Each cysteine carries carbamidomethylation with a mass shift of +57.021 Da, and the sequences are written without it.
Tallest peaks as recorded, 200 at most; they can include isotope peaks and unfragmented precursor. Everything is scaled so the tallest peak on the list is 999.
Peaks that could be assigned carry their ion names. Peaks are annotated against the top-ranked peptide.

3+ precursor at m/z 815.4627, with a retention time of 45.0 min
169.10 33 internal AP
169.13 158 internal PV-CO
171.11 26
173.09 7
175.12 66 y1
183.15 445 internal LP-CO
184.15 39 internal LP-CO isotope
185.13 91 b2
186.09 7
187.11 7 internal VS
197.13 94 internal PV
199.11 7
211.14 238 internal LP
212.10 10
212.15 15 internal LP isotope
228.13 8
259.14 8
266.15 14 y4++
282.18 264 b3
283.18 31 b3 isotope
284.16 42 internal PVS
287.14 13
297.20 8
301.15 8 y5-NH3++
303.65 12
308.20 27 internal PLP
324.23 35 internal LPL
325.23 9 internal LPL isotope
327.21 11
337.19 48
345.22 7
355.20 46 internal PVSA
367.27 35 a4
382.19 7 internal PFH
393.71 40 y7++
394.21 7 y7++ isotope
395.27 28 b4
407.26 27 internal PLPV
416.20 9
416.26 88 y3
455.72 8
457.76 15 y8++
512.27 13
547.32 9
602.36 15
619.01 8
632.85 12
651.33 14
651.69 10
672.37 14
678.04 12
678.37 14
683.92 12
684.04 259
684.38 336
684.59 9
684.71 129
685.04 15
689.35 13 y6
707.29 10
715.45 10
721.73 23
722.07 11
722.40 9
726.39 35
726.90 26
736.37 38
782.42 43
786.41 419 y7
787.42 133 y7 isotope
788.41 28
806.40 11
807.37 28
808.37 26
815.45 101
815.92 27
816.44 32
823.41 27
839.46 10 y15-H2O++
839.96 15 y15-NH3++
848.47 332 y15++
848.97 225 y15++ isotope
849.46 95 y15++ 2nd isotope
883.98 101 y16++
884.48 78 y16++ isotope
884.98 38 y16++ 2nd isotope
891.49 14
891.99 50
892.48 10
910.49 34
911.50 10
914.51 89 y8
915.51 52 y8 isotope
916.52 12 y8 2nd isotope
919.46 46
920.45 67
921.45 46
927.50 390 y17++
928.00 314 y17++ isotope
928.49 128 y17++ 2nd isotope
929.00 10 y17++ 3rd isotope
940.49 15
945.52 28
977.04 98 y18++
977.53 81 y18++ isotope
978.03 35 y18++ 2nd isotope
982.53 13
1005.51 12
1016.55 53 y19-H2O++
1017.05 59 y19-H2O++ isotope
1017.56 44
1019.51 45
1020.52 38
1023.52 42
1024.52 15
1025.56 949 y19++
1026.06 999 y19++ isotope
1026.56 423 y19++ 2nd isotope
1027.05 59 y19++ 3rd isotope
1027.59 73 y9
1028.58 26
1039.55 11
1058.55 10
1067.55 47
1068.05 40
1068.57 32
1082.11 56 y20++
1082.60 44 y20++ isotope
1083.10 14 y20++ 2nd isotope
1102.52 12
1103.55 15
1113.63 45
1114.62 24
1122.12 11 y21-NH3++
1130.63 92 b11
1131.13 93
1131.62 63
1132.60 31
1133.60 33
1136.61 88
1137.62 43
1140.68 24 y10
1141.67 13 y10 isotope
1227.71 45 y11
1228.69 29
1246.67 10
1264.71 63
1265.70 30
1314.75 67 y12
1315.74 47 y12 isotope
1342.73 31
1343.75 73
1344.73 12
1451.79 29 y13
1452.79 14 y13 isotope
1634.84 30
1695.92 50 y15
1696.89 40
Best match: ALPLPVSAPFHSSLLKPASDQLR
Conf.: near certain
Modifications: none | Theoretical neutral mass: 2443.3587 Da | Intensity explained: 72% | Bond coverage: 18 of 22 | Residues the ladder does not order: A1-L2, P9-F10, A18-S19, Q21-L22

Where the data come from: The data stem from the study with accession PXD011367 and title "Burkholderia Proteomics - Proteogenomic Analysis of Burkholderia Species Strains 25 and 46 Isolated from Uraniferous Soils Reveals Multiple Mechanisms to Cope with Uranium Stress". This one is from Burkholderia sp. H5.7(2011). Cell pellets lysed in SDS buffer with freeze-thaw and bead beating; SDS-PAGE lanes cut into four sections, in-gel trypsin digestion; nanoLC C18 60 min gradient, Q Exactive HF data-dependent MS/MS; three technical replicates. Experimental condition: strain: SRS-46; genome: SAMN08567954; material: cells; treatment: untreated (no uranium); dose: 0 µM uranium; time: 1 day; medium: 4 M medium with 0.04% yeast extract. Cleaved with trypsin.